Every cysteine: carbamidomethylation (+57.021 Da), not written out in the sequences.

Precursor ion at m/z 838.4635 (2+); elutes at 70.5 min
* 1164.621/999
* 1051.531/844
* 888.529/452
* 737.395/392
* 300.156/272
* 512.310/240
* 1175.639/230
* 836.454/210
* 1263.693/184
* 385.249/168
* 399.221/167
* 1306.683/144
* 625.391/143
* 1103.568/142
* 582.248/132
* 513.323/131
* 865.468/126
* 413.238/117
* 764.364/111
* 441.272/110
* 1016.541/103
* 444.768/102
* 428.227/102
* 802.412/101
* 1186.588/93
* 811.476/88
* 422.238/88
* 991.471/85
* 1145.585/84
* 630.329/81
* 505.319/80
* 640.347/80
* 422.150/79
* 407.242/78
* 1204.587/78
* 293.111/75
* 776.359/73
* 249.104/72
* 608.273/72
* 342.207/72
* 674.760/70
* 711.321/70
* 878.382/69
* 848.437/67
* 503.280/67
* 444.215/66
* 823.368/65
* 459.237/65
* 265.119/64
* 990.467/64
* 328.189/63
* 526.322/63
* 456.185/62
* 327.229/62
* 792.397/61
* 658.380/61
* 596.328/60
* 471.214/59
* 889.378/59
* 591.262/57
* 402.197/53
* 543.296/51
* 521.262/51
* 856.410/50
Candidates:
- LADLVIWQPAFFGAK - 99%
Chemical formula: C83H122N18O19; Precursor error: -0.5 ppm; Backbone bonds with an ion: 8 of 14; Residues whose order the peaks leave open: L1-D3, A10-F11, F12-K15
Fragment assignments: b3 300.16, internal-DLV 328.19, internal-ADLV 399.22, b4 413.24, y4 422.24, internal-IWQ 428.23, internal-DLVI 441.27, b5 512.31, b6 625.39, y6 640.35, y7 737.40, b7 811.48, y8-NH3 848.44, y8 865.47, y9 1051.53, y10 1164.62, y11 1263.69

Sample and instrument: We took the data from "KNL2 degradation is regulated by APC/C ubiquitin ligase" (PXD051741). This sample is of Arabidopsis thaliana origin. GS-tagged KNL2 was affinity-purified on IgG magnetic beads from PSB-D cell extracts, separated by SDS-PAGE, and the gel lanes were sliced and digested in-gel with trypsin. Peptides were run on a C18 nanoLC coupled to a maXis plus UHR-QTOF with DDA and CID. Conditions of this sample: extract: IgG bead affinity purification, in-gel tryptic digest. The protease used was trypsin. Spectra from maXis.